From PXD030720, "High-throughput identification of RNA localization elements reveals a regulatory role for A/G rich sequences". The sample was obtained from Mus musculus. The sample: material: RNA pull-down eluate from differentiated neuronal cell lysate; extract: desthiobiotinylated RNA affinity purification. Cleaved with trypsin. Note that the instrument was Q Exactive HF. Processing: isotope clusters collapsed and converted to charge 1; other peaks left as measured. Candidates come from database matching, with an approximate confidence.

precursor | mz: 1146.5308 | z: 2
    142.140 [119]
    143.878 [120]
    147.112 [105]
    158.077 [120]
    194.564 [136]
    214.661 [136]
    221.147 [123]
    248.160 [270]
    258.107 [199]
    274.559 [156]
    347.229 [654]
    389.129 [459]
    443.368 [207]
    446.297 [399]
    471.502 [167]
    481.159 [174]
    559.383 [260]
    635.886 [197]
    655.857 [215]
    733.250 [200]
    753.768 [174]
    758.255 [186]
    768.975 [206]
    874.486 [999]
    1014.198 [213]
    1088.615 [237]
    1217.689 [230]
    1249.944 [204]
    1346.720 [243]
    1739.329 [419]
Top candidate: [Acetyl]-MSGEDEQQEQTIAEDLVVTK
Est. probability: 90%
PTMs: acetylation on the N-terminus; Calculated mass: 2291.0475 Da; Error: -0.2 ppm; Explained intensity: 45%; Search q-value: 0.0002; Organism: Mus musculus; Measured neutral mass: 2291.047 Da; Order not fixed by the main ion series: M1-Q10, T11-I12, A13-D15
Marked peaks: y8 874.486; y3 347.229; SGED internal 389.129; y4 446.297; y2 248.160; y5 559.383; y10 1088.615; y1 147.112